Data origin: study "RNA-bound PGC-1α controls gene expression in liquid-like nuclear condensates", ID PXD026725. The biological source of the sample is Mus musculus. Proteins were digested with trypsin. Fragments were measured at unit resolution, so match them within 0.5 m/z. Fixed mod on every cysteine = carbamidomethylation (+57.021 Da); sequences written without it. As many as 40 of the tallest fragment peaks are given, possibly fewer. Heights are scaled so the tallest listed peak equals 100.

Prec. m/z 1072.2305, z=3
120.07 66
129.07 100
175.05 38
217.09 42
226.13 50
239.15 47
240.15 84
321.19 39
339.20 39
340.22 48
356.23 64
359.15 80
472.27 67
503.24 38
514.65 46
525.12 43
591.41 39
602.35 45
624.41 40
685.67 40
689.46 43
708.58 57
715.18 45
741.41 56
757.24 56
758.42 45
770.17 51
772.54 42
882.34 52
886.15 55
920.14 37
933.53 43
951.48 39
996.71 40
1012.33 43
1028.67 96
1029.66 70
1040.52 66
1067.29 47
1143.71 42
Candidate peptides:
1. QKVEGSEPTTPFNLFIGNLNPNKSVNELK (90%)
PTMs: none | Elemental formula: C143H228N38O46 | Calculated mass: 3213.6670 Da | Mass error: +0.8 ppm | Cleavages seen: 6 of 28 | Neutral mass: 3213.670 Da
Peak identities: 120.07 immonium F, 129.07 b2²⁺ or y1-H2O, 356.23 b3, 503.24 y4, 602.35 y5, 689.46 y6, 708.58 b13²⁺, 1028.67 y9, 1029.66 y9 13C